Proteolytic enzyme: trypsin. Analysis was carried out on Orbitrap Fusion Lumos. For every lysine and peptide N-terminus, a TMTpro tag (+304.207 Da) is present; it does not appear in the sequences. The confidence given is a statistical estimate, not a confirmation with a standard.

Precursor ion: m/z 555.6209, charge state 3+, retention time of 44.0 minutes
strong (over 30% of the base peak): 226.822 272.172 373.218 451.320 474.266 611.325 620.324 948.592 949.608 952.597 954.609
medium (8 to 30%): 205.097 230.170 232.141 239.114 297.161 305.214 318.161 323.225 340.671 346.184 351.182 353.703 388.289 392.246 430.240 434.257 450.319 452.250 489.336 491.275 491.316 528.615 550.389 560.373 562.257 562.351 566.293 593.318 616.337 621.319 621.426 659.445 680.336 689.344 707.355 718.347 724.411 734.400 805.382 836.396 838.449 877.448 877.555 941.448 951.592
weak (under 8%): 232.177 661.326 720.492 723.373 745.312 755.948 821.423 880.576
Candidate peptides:
1. M[+15.9949]NNFNLHTPTR (0.99)
Modified residues: oxidation on M1
Theoretical neutral mass: 1663.8425 Da
Error: -1.0 ppm
Assignments: 297.161 y(5)-18^2+, 305.214 tag ion, 353.703 y(6)-18^2+, 373.218 y(3), 452.250 b(1), 474.266 y(4), 566.293 b(2), 593.318 y(5)-18, 611.325 y(5), 616.337 b(3)-64, 680.336 b(3), 724.411 y(6), 821.423 y(7)-17, 838.449 y(7), 877.448 b(5)-64, 941.448 b(5)